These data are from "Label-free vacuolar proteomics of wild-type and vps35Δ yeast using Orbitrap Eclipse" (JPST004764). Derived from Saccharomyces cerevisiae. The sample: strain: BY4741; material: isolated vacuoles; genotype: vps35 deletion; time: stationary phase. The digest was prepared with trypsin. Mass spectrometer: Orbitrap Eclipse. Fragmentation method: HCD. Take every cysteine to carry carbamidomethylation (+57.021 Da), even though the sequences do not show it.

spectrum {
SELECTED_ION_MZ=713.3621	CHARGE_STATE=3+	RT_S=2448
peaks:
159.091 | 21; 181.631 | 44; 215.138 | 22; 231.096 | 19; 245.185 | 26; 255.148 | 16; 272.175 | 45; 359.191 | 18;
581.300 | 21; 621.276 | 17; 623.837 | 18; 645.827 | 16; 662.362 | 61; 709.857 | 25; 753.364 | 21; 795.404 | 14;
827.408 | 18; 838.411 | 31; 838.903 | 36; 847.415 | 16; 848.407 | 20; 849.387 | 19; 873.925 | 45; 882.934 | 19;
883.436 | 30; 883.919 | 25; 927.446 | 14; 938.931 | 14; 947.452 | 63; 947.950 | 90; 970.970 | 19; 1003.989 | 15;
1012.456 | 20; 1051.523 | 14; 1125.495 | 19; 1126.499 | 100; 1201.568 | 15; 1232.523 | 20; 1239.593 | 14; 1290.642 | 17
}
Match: KPIHADPPSFAEQSTSAEIL (high)
Mods: none; Chemical formula: C95H148N24O32; Calculated monoisotopic mass: 2137.0691 Da; Error: -2.2 ppm; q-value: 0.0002; Organism: Saccharomyces cerevisiae; Termini: one end was not made by the enzyme; Residues the ladder does not order: K1-D6, P7-A11, T15-S16
Annotation: 245.19 [y2], 581.30 [b11^2+], 645.83 [b12^2+], 662.36 [b6], 709.86 [b13^2+], 753.36 [b14^2+], 838.41 [b16-H2O^2+], 838.90 [b16-NH3^2+], 847.42 [b16^2+], 873.93 [b17-H2O^2+], 882.93 [b17^2+], 883.44 [b17^2+ isotope], 938.93 [b18-NH3^2+], 947.45 [b18^2+], 947.95 [y18-H2O^2+], 1003.99 [b19^2+], 1290.64 [b12]